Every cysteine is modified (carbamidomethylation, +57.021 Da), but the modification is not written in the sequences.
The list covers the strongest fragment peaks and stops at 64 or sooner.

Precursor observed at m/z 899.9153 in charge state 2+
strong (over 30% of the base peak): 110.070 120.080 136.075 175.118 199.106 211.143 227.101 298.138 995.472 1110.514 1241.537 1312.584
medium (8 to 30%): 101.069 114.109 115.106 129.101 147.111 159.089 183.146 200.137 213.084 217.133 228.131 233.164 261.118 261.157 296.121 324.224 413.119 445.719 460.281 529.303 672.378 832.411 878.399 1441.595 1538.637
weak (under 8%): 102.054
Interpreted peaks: imm. E = 102.05, imm. F = 120.08, imm. Y = 136.08, y1+ = 175.12, a2+ = 233.16, b2+ = 261.16, internal PEA = 298.14, y4+ = 460.28, y7+ = 832.41, y8+ = 995.47, y9+ = 1110.51, y10+ = 1241.54, y11+ = 1312.58, y12+ = 1441.60
Assignment: LFPEAMDYNEETLAR [confident, 99%]
Chemical formula: C79H119N19O27S; Theoretical neutral mass: 1797.8244 Da; Error: -4.6 ppm; Intensity explained: 46%; Cleavages seen: 9 of 14; Precursor neutral mass: 1797.816 Da; Order not fixed by the main ion series: L1-F2, N9-E11, T12-A14

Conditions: The study covers Rattus norvegicus and Clonorchis sinensis. Sample conditions: time: adult stage. The peptides result from digestion with trypsin. Analysis was carried out on LTQ Orbitrap Elite.